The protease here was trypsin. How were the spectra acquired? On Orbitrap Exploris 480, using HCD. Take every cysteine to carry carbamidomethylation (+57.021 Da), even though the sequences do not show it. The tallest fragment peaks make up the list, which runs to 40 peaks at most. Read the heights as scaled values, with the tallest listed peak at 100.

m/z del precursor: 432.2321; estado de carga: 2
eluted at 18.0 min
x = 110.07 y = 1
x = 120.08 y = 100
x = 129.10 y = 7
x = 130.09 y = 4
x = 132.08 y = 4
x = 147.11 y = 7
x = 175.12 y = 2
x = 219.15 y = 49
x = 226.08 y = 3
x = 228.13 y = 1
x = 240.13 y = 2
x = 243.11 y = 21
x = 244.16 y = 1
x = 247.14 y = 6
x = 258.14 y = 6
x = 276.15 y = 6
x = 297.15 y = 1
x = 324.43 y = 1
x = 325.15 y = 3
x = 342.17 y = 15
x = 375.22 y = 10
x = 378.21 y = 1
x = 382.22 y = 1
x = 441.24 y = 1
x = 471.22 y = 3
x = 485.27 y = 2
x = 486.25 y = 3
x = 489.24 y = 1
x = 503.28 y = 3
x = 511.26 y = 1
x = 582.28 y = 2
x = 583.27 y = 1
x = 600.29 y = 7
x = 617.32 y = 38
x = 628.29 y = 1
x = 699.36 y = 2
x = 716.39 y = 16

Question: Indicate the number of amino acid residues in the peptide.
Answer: The peptide has 7 residues.

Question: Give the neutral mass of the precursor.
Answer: A neutral mass of 862.450 Da follows from (m/z − 1.00728) × 2.

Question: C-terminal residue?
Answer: Lysine, symbol K.

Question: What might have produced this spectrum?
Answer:
* FVNQVEK	secure, 99%

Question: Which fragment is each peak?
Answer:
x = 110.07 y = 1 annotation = unknown
x = 120.08 y = 100 annotation = imm(F)
x = 129.10 y = 7 annotation = y1-H2O
x = 130.09 y = 4 annotation = y1-NH3
x = 132.08 y = 4 annotation = unknown
x = 147.11 y = 7 annotation = y1
x = 175.12 y = 2 annotation = unknown
x = 219.15 y = 49 annotation = a2
x = 226.08 y = 3 annotation = unknown
x = 228.13 y = 1 annotation = int. QV
x = 240.13 y = 2 annotation = unknown
x = 243.11 y = 21 annotation = int. NQ
x = 244.16 y = 1 annotation = unknown
x = 247.14 y = 6 annotation = b2
x = 258.14 y = 6 annotation = y2-H2O
x = 276.15 y = 6 annotation = y2
x = 297.15 y = 1 annotation = unknown
x = 324.43 y = 1 annotation = unknown
x = 325.15 y = 3 annotation = unknown
x = 342.17 y = 15 annotation = int. VNQ
x = 375.22 y = 10 annotation = y3
x = 378.21 y = 1 annotation = unknown
x = 382.22 y = 1 annotation = unknown
x = 441.24 y = 1 annotation = int. VNQV
x = 471.22 y = 3 annotation = int. NQVE
x = 485.27 y = 2 annotation = y4-H2O
x = 486.25 y = 3 annotation = y4-NH3
x = 489.24 y = 1 annotation = b4
x = 503.28 y = 3 annotation = y4
x = 511.26 y = 1 annotation = unknown
x = 582.28 y = 2 annotation = unknown
x = 583.27 y = 1 annotation = unknown
x = 600.29 y = 7 annotation = y5-NH3
x = 617.32 y = 38 annotation = y5
x = 628.29 y = 1 annotation = unknown
x = 699.36 y = 2 annotation = y6-NH3
x = 716.39 y = 16 annotation = y6

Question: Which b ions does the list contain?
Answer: b2 and b4.